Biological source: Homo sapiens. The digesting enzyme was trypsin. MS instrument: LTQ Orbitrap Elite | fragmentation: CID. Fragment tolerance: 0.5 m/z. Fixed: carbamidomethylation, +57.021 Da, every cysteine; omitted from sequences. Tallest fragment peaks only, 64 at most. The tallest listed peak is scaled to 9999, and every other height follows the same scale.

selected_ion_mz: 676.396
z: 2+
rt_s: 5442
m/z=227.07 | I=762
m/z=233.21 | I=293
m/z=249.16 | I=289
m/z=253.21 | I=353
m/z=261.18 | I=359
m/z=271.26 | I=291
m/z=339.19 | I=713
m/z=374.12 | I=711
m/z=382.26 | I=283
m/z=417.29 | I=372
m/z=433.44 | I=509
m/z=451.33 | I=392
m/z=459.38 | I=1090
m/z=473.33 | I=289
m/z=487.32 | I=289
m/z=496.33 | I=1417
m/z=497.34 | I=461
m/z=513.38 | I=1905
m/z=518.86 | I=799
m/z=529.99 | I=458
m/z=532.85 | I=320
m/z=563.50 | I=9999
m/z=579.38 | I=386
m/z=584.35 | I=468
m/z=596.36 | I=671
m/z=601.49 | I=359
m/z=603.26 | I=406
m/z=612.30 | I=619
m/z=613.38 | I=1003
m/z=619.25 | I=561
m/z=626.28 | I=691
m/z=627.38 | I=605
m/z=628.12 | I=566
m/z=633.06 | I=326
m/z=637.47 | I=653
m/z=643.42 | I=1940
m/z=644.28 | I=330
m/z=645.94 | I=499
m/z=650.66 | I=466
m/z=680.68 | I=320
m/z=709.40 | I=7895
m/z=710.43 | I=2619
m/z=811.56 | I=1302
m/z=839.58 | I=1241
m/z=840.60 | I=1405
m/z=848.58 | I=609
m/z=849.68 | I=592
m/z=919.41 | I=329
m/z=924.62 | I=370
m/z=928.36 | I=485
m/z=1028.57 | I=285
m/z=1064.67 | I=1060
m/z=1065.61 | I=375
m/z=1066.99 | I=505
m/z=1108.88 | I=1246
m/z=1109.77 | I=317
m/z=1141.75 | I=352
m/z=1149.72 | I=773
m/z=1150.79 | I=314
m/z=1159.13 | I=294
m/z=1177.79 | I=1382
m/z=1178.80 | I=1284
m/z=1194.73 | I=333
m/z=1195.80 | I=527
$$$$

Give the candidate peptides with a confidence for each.
PEFLRPVPQLR
Est. probability: 99%
Close rivals: none

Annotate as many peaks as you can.
563.50 y9(2+), 709.40 y6, 710.43 y6 isotope, 643.42 b5, 513.38 y4, 496.33 y4-NH3, 1177.79 b10, 811.56 a7, 1178.80 b10 isotope, 839.58 b7, 459.38 a4, 1064.67 b9, 227.07 b2, 374.12 b3, 612.30 y5, 848.58 y7-NH3, 497.34 y4-NH3 isotope, 1065.61 b9 isotope, 644.28 b5 isotope, 271.26 y2-NH3, 487.32 b4